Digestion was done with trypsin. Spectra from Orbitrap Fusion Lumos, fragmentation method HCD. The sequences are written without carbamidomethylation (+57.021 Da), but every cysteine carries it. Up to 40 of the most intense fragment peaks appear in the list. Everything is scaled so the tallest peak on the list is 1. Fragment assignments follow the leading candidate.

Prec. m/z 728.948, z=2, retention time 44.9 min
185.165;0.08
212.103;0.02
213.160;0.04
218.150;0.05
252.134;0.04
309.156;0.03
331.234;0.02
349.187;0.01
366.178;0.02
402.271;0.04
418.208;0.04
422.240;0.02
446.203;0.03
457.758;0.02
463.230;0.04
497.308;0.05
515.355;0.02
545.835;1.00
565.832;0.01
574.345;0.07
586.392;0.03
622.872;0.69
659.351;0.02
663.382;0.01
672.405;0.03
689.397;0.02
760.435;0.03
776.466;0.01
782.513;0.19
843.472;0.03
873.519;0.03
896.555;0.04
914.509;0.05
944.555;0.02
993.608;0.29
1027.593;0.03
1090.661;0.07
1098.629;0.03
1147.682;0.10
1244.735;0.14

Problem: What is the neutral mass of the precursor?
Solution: 1455.881 Da, which is the difference m/z − 1.00728 multiplied by 2.

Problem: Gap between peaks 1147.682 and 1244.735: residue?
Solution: With a residue mass of 97.053, proline (P) matches the gap of 97.053.

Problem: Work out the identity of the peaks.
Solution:
  218.150 y(2) +AK
  331.234 y(3) +L
  402.271 y(4) +A
  515.355 y(5) +I
  586.392 y(6) +A
  782.513 y(8) +PV
  896.555 y(9) +N
  993.608 y(10) +P
  497.308 y(10)^2
  1090.661 y(11) +P
  545.835 y(11)^2
  1147.682 y(12) +G
  574.345 y(12)^2
  1244.735 y(13) +P
  622.872 y(13)^2
  672.405 y(14)^2 +V
  213.160 b(2) +IV
  565.832 y(12)-17^2
  185.165 a(2)
  212.103 PN internal
  252.134 PGP internal
  309.156 PPN internal
  349.187 PGPP internal
  366.178 GPPN internal
  463.230 PGPPN internal

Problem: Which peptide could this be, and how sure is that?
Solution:
#1 IVPGPPNPVAIALAK, probability 0.99

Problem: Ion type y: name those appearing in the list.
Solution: y2, y3, y4, y5, y6, y8, y9, y10, y11, y12, y13 and y14.

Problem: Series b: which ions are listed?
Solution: b2.

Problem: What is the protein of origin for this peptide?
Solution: Translocation protein SEC62 (CTHT_0038490, G0S8L3, Chaetomium thermophilum), residues 138 to 152.